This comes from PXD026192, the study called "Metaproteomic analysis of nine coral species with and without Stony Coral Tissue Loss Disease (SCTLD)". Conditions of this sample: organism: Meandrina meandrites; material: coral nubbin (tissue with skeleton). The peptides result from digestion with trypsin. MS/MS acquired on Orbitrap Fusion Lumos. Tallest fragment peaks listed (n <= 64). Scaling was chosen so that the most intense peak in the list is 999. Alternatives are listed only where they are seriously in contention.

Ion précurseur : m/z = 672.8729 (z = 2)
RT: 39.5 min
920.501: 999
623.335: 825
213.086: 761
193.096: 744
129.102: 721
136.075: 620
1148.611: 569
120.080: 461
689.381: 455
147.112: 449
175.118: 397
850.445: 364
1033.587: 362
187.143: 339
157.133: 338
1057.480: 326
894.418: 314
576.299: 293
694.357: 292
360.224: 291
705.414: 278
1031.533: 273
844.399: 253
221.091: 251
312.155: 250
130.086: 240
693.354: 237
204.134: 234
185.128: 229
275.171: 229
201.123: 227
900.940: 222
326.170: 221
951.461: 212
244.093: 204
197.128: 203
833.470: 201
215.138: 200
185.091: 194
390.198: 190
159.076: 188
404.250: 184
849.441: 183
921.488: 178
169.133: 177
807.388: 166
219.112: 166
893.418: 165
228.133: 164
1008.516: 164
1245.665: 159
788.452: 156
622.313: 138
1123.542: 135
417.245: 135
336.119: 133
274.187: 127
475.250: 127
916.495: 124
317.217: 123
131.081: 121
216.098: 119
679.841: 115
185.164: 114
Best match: VPDVTQTTVSGLK (confidence 99%)
Chemical formula: C58H101N15O21 | Calculated mass: 1343.7296 Da | Cleavages seen: 8 of 12 | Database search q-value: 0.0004 | Neutral mass: 1343.731 Da
Explained peaks:
920.501: 999 [?]
623.335: 825 [y12^2+]
213.086: 761 [?]
193.096: 744 [?]
129.102: 721 [y1-H2O]
136.075: 620 [?]
1148.611: 569 [y11]
120.080: 461 [?]
689.381: 455 [?]
147.112: 449 [y1]
175.118: 397 [?]
850.445: 364 [?]
1033.587: 362 [y10]
187.143: 339 [?]
157.133: 338 [?]
1057.480: 326 [?]
894.418: 314 [?]
576.299: 293 [?]
694.357: 292 [?]
360.224: 291 [?]
705.414: 278 [y7]
1031.533: 273 [?]
844.399: 253 [?]
221.091: 251 [?]
312.155: 250 [b3]
130.086: 240 [y1-NH3]
693.354: 237 [?]
204.134: 234 [?]
185.128: 229 [?]
275.171: 229 [?]
201.123: 227 [?]
900.940: 222 [?]
326.170: 221 [?]
951.461: 212 [?]
244.093: 204 [?]
197.128: 203 [b2]
833.470: 201 [y8]
215.138: 200 [?]
185.091: 194 [?]
390.198: 190 [?]
159.076: 188 [?]
404.250: 184 [y4]
849.441: 183 [?]
921.488: 178 [?]
169.133: 177 [a2]
807.388: 166 [?]
219.112: 166 [?]
893.418: 165 [?]
228.133: 164 [?]
1008.516: 164 [?]
1245.665: 159 [y12]
788.452: 156 [?]
622.313: 138 [b6-H2O]
1123.542: 135 [?]
417.245: 135 [?]
336.119: 133 [?]
274.187: 127 [?]
475.250: 127 [?]
916.495: 124 [?]
317.217: 123 [y3]
131.081: 121 [?]
216.098: 119 [?]
679.841: 115 [?]
185.164: 114 [?]